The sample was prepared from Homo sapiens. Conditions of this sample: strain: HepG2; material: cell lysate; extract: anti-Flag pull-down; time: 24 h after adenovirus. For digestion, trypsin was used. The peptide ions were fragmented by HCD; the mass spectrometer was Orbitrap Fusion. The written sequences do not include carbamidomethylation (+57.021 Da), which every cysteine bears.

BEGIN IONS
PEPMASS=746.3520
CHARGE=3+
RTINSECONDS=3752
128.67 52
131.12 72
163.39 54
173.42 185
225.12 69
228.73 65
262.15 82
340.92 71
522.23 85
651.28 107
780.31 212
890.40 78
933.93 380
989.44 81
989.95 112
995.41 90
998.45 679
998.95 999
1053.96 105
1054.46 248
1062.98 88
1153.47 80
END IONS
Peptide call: LQESLLRDEGTSQEEMESR [near certain, 99%]
Mods: none
Monoisotopic mass: 2236.0278 Da
Mass error: +2.9 ppm
Share of listed intensity explained: 85%
Backbone bonds with an ion: 9 of 18
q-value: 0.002
Taxon: Homo sapiens
Measured neutral mass: 2236.034 Da
Specificity: one end was not made by the enzyme
Peak assignments: 225.12 [b2-NH3], 262.15 [y2], 522.23 [y4], 651.28 [y5], 780.31 [y6], 890.40 [y15++], 933.93 [y16++], 989.44 [y17-H2O++], 989.95 [y17-H2O++ M+1], 995.41 [y8], 998.45 [y17++], 998.95 [y17++ M+1], 1053.96 [y18-NH3++], 1054.46 [y18-NH3++ M+1], 1153.47 [y10]